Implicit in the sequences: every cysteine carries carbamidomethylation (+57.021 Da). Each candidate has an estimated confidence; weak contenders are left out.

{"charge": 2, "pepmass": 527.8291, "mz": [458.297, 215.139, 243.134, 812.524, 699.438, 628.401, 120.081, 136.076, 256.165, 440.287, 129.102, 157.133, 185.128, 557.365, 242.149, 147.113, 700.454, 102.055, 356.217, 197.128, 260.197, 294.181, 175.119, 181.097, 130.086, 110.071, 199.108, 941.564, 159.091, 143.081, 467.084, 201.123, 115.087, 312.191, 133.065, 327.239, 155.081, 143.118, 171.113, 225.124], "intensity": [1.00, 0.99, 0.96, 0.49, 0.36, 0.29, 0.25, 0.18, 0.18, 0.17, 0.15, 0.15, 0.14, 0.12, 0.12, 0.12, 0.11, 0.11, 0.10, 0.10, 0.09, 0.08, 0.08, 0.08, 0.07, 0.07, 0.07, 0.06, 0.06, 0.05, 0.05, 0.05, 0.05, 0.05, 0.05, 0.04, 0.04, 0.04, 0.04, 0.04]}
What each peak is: [(147.11, "y1 +K"), (260.20, "y2 +I"), (458.30, "y4 +PT"), (557.37, "y5 +V"), (628.40, "y6 +A"), (699.44, "y7 +A"), (812.52, "y8 +L"), (941.56, "y9 +E"), (243.13, "b2 +LE"), (356.22, "b3 +L"), (129.10, "y1-H2O"), (130.09, "y1-NH3"), (440.29, "y4-H2O"), (225.12, "b2-H2O"), (215.14, "a2"), (115.09, "internal AA-CO"), (143.08, "internal AA"), (143.12, "internal AV-CO"), (157.13, "internal LA-CO"), (171.11, "internal AV"), (181.10, "internal PT-H2O"), (185.13, "internal LA"), (197.13, "internal VP"), (199.11, "internal PT"), (242.15, "internal AAV"), (256.17, "internal LAA"), (294.18, "internal PTI-H2O"), (312.19, "internal PTI"), (102.06, "immonium E")]
Possible sequences: {"LELAAVPTIK": "99%"}
Modified residues: none; Molecular formula: C49H87N11O14; Monoisotopic mass: 1053.6434 Da; Precursor error: +0.2 ppm; Matched intensity: 86%; Cleavages seen: 8 of 9; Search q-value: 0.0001; Protein's organism: Danio rerio; Neutral mass: 1053.644 Da

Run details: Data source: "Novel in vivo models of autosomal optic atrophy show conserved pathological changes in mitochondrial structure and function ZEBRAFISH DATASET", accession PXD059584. Source organism: Danio rerio. Recorded for this sample: material: larval heads. Enzyme used for proteolysis: trypsin. Data acquired on Q Exactive. Processing: isotope clusters collapsed and converted to charge 1; other peaks left as measured.